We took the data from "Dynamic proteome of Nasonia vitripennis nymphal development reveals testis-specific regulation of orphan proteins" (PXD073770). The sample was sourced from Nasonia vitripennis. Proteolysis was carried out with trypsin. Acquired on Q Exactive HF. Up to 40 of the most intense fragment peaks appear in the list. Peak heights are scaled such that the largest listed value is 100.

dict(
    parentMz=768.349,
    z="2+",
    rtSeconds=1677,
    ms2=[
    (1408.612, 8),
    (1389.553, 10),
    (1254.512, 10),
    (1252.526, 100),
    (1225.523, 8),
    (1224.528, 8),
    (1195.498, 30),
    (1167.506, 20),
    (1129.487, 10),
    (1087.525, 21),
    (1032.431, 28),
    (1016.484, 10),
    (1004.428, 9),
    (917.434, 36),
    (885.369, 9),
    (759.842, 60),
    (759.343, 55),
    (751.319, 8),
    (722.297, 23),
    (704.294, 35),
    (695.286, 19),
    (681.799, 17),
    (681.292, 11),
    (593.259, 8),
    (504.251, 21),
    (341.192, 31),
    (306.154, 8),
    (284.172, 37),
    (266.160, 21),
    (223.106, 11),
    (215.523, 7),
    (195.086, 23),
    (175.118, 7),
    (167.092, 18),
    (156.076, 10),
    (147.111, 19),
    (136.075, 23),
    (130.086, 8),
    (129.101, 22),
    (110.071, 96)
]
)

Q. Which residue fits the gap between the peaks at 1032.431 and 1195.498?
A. Between the peaks lies a gap of 163.067, matching tyrosine (Y), for which the residue mass is 163.063.

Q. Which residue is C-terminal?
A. Lysine (K)

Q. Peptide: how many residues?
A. 12 residues.

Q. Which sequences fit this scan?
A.
- SYRGEEYFYGHK, probability 99%

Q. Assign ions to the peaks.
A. 110.071 imm(H), 129.101 y1-H2O+, 130.086 y1-NH3+, 136.075 imm(Y), 147.111 y1+, 167.092 internal GH-CO, 195.086 internal GH, 223.106 a2+, 266.160 y2-H2O+, 284.172 y2+, 341.192 y3+, 504.251 y4+, 593.259 b5+, 695.286 b11++, 704.294 b6-H2O+, 722.297 b6+, 759.343 precursor-H2O++, 759.842 precursor-NH3++, 885.369 b7+, 1032.431 b8+, 1129.487 y9+, 1167.506 a9+, 1195.498 b9+, 1224.528 a10+, 1225.523 a10+ 13C, 1252.526 b10+, 1389.553 b11+

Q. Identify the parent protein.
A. Uncharacterized protein (100118565, A0A7M6UW47), residues 253 to 264.

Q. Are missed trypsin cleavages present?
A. Cleavage did not occur after R3; the total is 1.